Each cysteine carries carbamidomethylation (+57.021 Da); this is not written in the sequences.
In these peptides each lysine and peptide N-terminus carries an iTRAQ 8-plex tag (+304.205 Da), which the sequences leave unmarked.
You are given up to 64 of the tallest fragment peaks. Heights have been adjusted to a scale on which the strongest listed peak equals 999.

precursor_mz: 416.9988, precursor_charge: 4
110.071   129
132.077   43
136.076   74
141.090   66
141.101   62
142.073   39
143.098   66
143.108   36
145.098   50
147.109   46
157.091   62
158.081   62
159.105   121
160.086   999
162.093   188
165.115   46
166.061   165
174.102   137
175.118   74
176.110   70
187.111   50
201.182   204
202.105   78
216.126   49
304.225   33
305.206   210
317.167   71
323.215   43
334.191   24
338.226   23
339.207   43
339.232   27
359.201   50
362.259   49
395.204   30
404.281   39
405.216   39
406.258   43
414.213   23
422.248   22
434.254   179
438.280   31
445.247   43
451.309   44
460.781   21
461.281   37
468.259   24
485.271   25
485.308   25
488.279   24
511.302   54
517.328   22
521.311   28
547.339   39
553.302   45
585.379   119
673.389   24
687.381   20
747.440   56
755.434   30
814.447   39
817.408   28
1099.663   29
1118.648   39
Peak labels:
* 175.118 = y1
* 359.201 = y3
* 460.781 = y5^2
* 511.302 = y6^2
* 1118.648 = y7
* 434.254 = b1
* 547.339 = b2
* 406.258 = a1
Plausible peptides: {"ELPTKEPSR": "high"}
Modifications: only the fixed ones; Elemental formula: C59[13C]14H125N19[15N]2O22; Calculated monoisotopic mass: 1663.9718 Da; Share of listed intensity explained: 11%; From protein: Ataxin-2-like protein (Atxn2l, Q7TQH0); Position in protein: 511-519; Measured neutral mass: 1663.966 Da

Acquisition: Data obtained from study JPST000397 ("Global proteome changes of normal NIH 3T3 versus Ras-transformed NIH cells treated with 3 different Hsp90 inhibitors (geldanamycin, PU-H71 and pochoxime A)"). The origin of the sample is Mus musculus. Conditions of this sample: material: cultured fibroblast cells; time: 24 h treatment; medium: DMEM with 10% fetal bovine serum; mixed in run: normal NIH-3T3 and Ras-transformed NIH-3T3 cells treated with vehicle (DMSO), geldanamycin, PU-H71 or pochoxime A. Protease: trypsin. Data were collected on TripleTOF 5600.